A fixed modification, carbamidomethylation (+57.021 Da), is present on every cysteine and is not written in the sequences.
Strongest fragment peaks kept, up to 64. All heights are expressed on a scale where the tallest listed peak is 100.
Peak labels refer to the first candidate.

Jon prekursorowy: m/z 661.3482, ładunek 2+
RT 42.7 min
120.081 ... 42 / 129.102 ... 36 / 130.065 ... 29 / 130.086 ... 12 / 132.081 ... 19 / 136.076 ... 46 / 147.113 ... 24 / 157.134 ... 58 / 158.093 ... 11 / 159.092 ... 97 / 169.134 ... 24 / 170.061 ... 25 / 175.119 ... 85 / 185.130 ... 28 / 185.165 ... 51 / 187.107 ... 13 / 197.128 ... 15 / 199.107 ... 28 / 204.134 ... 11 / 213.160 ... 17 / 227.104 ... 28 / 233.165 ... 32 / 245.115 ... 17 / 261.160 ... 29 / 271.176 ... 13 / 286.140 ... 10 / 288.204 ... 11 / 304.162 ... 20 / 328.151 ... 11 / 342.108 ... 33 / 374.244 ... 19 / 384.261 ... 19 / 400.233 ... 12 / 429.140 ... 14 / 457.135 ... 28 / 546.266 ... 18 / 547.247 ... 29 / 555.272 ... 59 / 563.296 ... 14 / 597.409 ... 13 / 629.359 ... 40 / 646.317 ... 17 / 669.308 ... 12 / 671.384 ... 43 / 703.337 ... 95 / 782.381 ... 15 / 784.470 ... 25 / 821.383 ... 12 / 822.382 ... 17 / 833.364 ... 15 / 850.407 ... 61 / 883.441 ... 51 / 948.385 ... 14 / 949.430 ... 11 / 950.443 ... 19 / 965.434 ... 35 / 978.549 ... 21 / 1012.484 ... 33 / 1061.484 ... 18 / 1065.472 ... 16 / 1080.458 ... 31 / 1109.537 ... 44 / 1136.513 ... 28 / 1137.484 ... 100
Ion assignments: 147.113 is y1, 669.308 is y5, 883.441 is y7, 1012.484 is y8, 1109.537 is y9, 555.272 is y9^2, 213.160 is b2, 129.102 is y1-H2O, 130.086 is y1-NH3, 546.266 is y9-H2O^2, 185.165 is a2, 328.151 is PET internal, 136.076 is imm Y
Peptide: VLPETLEETYK 99%
Calculated mass: 1320.6813 Da
Error: +0.4 ppm
Explained intensity: 22%
Residues whose order the peaks leave open: V1-L2, T5-L6, E7-Y10

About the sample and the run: Recorded for this sample: organism: Metallosphaera javensis and Candidatus Micrarchaeota ARM-1; material: whole cells; treatment: co-culture with symbiont ARM-1. Proteolysis: trypsin. The instrument was Orbitrap Exploris 480, and the fragmentation method was HCD.